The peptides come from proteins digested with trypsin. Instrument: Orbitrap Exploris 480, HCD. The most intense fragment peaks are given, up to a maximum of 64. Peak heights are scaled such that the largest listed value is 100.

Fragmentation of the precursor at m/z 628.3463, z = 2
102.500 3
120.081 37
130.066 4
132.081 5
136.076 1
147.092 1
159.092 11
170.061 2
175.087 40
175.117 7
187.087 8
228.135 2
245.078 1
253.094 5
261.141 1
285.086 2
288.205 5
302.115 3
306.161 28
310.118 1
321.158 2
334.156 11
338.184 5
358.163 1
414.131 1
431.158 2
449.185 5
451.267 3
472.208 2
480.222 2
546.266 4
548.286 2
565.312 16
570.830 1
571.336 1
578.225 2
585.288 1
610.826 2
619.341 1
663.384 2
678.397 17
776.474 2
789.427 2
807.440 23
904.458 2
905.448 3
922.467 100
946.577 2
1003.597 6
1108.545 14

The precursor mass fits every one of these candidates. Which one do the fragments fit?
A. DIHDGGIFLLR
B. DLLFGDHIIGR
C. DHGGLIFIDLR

Best fit: C

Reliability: 99%
Annotated peaks:
120.081	immonium F
175.117	y1
253.094	b2
288.205	y2
310.118	b3
480.222	b5
570.830	y10^2
571.336	y10^2 13C
619.341	parent-H2O^2
663.384	y5
776.474	y6
946.577	y8
1003.597	y9